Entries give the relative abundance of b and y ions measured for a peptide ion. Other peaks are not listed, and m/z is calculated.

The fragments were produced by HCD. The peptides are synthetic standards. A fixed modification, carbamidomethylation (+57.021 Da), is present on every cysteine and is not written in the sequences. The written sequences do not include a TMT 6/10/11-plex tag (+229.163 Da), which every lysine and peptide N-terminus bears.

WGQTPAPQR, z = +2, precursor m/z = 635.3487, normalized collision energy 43
175.119 100 y_1
303.178 4 y_2
400.230 35 y_3
416.250 33 b_1
471.267 4 y_4
473.271 22 b_2
568.320 38 y_5
601.330 49 b_3
669.368 8 y_6
702.377 43 b_4
797.426 3 y_7
799.430 3 b_5
854.448 28 y_8
870.467 19 b_6

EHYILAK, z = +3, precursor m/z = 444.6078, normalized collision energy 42
248.639 16 b_2^2
330.171 4 b_3^2
359.213 57 b_1
376.276 29 y_1
447.313 44 y_2
496.272 100 b_2
560.397 28 y_3
659.335 13 b_3
673.481 3 y_4

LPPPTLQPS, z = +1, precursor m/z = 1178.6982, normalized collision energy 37
106.050 3 y_1
203.103 10 y_2
331.161 3 y_3
343.254 72 b_1
440.307 30 b_2
642.346 9 y_6
735.460 3 b_5
739.398 100 y_7
836.451 62 y_8
848.544 5 b_6
976.603 3 b_7

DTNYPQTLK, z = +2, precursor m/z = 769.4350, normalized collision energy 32
345.197 24 b_1
376.276 37 y_1
408.263 2 y_5^2
446.245 12 b_2
489.360 14 y_2
489.795 1 y_6^2
560.288 42 b_3
590.407 17 y_3
718.466 6 y_4
723.351 64 b_4
815.519 100 y_5
820.404 4 b_5
948.462 10 b_6
978.582 15 y_6
1049.510 11 b_7
1092.625 8 y_7
1162.594 11 b_8
1193.673 14 y_8

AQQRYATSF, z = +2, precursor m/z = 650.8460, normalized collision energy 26
166.086 9 y_1
253.118 35 y_2
301.207 25 b_1
354.166 12 y_3
357.216 26 b_4^2
429.266 11 b_2
474.267 20 b_6^2
524.790 55 b_7^2
557.324 15 b_3
568.307 100 b_8^2
744.367 10 y_6
872.426 11 y_7
947.526 10 b_6
1000.485 45 y_8

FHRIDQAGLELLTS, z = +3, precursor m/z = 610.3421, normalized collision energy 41
106.050 4 y_1
207.098 19 y_2
335.703 2 b_3^2
377.239 3 b_1
449.758 30 b_5^2
513.788 8 b_6^2
514.298 5 b_2
549.306 7 b_7^2
577.817 50 b_8^2
634.359 40 b_9^2
698.880 100 b_10^2
732.414 1 y_7
755.422 10 b_11^2
898.510 4 b_5
1154.627 3 b_8
1267.711 1 b_9
1396.753 3 b_10

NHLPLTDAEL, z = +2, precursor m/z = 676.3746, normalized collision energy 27
261.145 3 y_2
332.182 2 y_3
344.213 1 b_1
402.750 10 b_5^2
453.274 8 b_6^2
481.272 10 b_2
510.787 63 b_7^2
546.306 64 b_8^2
548.256 3 y_5
594.356 59 b_3
610.827 100 b_9^2
691.409 1 b_4
758.393 19 y_7
804.493 10 b_5
871.477 1 y_8
905.541 3 b_6
1020.568 4 b_7
1091.605 5 b_8
1220.647 1 b_9

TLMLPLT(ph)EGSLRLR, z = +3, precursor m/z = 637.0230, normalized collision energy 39
175.119 25 y_1
279.198 2 y_4^2
288.203 6 y_2
322.714 2 y_5^2
331.218 14 b_1
351.224 40 y_6^2
415.746 18 y_7^2
444.302 41 b_2
557.388 2 y_4
575.342 100 b_3
644.420 3 y_5
688.427 84 b_4
701.442 12 y_6
785.479 2 b_5
830.484 3 y_7
898.563 4 b_6

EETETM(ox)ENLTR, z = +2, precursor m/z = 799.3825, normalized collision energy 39
175.119 100 y_1
276.167 18 y_2
359.213 70 b_1
389.251 13 y_3
488.255 49 b_2
503.294 52 y_4
589.303 29 b_3
632.336 66 y_5
718.346 40 b_4
819.393 25 b_5
880.419 2 y_7
966.429 3 b_6
1009.462 1 y_8
1095.471 3 b_7
1110.510 1 y_9
1209.514 2 b_8
1239.552 1 y_10